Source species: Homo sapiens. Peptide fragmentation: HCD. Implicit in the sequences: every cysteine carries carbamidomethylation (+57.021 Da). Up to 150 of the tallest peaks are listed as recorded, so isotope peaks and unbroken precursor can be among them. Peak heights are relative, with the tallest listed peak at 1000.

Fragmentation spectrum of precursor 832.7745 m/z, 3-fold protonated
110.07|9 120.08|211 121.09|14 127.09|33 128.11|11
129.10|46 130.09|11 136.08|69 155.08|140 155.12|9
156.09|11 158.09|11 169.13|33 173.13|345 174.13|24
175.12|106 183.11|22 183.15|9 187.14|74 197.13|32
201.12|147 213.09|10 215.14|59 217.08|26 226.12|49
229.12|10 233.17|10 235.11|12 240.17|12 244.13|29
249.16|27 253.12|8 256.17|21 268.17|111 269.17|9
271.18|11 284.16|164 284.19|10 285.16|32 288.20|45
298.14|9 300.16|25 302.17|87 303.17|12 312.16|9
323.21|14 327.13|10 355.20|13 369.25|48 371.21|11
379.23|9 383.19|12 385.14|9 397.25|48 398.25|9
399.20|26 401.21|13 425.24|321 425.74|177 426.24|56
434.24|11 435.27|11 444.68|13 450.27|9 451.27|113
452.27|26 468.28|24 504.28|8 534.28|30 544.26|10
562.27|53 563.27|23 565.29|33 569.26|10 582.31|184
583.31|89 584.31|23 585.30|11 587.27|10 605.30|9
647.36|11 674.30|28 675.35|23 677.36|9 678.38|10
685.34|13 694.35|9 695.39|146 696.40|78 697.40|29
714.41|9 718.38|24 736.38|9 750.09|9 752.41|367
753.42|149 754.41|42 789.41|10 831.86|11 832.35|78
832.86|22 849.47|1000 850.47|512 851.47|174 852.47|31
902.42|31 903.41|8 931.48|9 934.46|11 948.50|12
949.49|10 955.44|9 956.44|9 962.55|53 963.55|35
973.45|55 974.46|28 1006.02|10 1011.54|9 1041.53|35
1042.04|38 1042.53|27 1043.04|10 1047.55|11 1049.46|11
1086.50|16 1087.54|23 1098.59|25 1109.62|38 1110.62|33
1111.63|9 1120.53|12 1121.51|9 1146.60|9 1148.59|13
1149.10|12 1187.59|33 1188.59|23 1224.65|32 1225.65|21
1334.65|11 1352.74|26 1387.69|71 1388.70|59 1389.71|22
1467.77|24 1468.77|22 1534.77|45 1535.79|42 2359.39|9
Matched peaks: 175.12 = y1+ +R, 288.20 = y2+ +I, 451.27 = y3+ +Y, 582.31 = y4+ +M, 695.39 = y5+ +L, 752.41 = y6+ +G, 849.47 = y7+ +P, 425.24 = y7++, 962.55 = y8+ +I, 1109.62 = y9+ +F, 1224.65 = y10+ +D, 1352.74 = y11+ +K, 1467.77 = y12+ +D, 948.50 = y16++, 1006.02 = y17++ +D, 1041.53 = y18++ +A, 201.12 = b2+ +SL, 302.17 = b3+ +T, 1387.69 = b13+, 694.35 = b13++, 1534.77 = b14+ +F, 158.09 = y1-NH3+, 271.18 = y2-NH3+, 434.24 = y3-NH3+, 183.11 = b2-H2O+, 284.16 = b3-H2O+, 397.25 = b4-H2O+, 468.28 = b5-H2O+, 1011.54 = b10-H2O+, 685.34 = b13-H2O++, 173.13 = a2+, 127.09 = int. PG-CO, 155.08 = int. PG, 187.14 = int. LT-CO, 197.13 = int. LT-H2O, 215.14 = int. LT, 217.08 = int. SE, 229.12 = int. DL, 244.13 = int. DK, 268.17 = int. IPG, 300.16 = int. IAD, 399.20 = int. PGLM, 401.21 = int. TIAD, 562.27 = int. PGLMY, 675.35 = int. PGLMYI, 120.08 = immonium F, 136.08 = immonium Y, 121.09 = immonium F M+1, 156.09 = int. PG M+1, 174.13 = a2+ M+1, 269.17 = int. IPG M+1, 285.16 = b3-H2O+ M+1, 303.17 = b3+ M+1, 398.25 = b4-H2O+ M+1, 425.74 = y7++ M+1, 426.24 = y7++ M+2, 452.27 = y3+ M+1, 563.27 = int. PGLMY M+1, 583.31 = y4+ M+1, 696.40 = y5+ M+1, 697.40 = y5+ M+2, 753.42 = y6+ M+1, 850.47 = y7+ M+1, 851.47 = y7+ M+2, 852.47 = y7+ M+3, 963.55 = y8+ M+1, 1110.62 = y9+ M+1, 1111.63 = y9+ M+2, 1225.65 = y10+ M+1, 1388.70 = b13+ M+1, 1389.71 = b13+ M+2, 1468.77 = y12+ M+1
Plausible peptides: {"SLTIADLSEVDKDFIPGLMYIR": "very strong"}
PTMs: none
Monoisotopic mass: 2495.2982 Da
Error: +1.4 ppm
Share of listed intensity explained: 82%
Source protein: E3 ubiquitin-protein ligase HERC2 (HERC2, O95714)